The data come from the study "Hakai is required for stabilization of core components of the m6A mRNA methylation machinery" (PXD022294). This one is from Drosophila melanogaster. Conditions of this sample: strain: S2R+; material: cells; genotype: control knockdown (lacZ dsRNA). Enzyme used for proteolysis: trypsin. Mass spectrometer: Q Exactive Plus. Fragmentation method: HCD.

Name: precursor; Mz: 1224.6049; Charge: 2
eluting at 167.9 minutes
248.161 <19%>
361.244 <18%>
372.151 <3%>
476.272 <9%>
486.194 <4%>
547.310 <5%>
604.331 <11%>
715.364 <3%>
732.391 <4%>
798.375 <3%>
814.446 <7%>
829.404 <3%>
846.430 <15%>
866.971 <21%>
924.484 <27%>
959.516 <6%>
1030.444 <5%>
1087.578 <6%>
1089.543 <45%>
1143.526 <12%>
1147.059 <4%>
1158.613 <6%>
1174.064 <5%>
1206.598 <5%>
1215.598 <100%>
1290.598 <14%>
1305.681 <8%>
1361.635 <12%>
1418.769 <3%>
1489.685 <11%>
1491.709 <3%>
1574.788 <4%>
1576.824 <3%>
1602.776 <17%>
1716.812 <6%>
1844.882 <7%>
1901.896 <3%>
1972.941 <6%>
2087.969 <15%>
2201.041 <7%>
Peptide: [Acetyl]-LDSAGDDRSALFAQINQGADITK 80%
Precursor neutral mass: 2447.195 Da
Marked peaks:
1215.598  parent-H2O++
1089.543  y21++
924.484  y17++
866.971  y16++
248.161  y2
361.244  y3
1602.776  b15
846.430  y8
2087.969  b20
1290.598  b12
1143.526  b11
1361.635  b13
604.331  y6
1489.685  b14
476.272  y4
1305.681  y12
1844.882  b17
2201.041  b21
1716.812  b16
959.516  y9
1158.613  y11
1087.578  y10
1972.941  b19
547.310  y5
1030.444  b10
1574.788  a15
732.391  y7
1147.059  y22++
715.364  y7-NH3
1576.824  y15
829.404  y8-NH3
1418.769  y13
372.151  internal QGAD
1901.896  b18